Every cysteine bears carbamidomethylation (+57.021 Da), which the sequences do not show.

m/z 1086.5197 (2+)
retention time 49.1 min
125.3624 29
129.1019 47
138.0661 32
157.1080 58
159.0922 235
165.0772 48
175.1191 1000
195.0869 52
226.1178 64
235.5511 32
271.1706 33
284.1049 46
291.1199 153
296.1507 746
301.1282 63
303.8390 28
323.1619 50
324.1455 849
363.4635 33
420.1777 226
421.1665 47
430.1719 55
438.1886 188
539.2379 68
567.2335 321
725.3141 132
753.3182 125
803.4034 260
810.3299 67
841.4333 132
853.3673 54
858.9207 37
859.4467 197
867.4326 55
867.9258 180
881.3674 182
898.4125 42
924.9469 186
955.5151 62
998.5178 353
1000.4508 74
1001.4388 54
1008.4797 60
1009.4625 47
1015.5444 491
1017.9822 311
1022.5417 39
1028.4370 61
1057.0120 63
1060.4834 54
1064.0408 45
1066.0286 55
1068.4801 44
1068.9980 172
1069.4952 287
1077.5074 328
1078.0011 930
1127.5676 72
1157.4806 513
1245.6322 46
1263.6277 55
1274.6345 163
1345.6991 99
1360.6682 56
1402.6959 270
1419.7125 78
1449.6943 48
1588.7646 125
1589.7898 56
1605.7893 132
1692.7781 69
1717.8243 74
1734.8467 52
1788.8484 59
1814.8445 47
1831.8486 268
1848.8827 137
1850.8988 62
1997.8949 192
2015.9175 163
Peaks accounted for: 175.1191 y1+ +R, 1015.5444 y8+, 1419.7125 y12+, 1605.7893 y13+ +W, 803.4034 y13++, 1734.8467 y14+ +E, 867.9258 y14++, 1848.8827 y15+ +N, 924.9469 y15++, 1017.9822 y16++ +W, 324.1455 b2+ +HW, 438.1886 b3+ +N, 567.2335 b4+ +E, 753.3182 b5+ +W, 810.3299 b6+ +G, 881.3674 b7+ +A, 1028.4370 b8+ +F, 1157.4806 b9+ +Q(deam), 1997.8949 b16+, 157.1080 y1-H2O+, 998.5178 y8-NH3+, 1127.5676 y9-NH3+, 1274.6345 y10-NH3+, 1402.6959 y12-NH3+, 1588.7646 y13-NH3+, 1717.8243 y14-NH3+, 858.9207 y14-H2O++, 1831.8486 y15-NH3+, 1009.4625 y16-NH3++, 420.1777 b3-H2O+, 421.1665 b3-NH3+, 296.1507 a2+, 539.2379 a4+, 725.3141 a5+, 1077.5074 precursor-H2O++, 1078.0011 precursor-NH3++, 226.1178 int. PQ, 301.1282 int. WN, 430.1719 int. WNE, 159.0922 imm. W
Candidate peptides: {"HWNEWGAFQ(deam)PQMQSLRR": "99%"}
Modified residues: deamidation on Q9
Share of listed intensity explained: 77%
Cleavages seen: 10 of 16
Source protein: Beta-crystallin B1 (CRYBB1, P53674)
Protein positions: 215-231
Neutral mass: 2171.025 Da

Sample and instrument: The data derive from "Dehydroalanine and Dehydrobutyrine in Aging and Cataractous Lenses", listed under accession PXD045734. Organism(s): Homo sapiens. Sample details: material: lens fiber cells; extract: urea-soluble fraction; lens region: inner nucleus. Protease for the digest: trypsin. Fragment spectra were generated by HCD and measured on Q Exactive.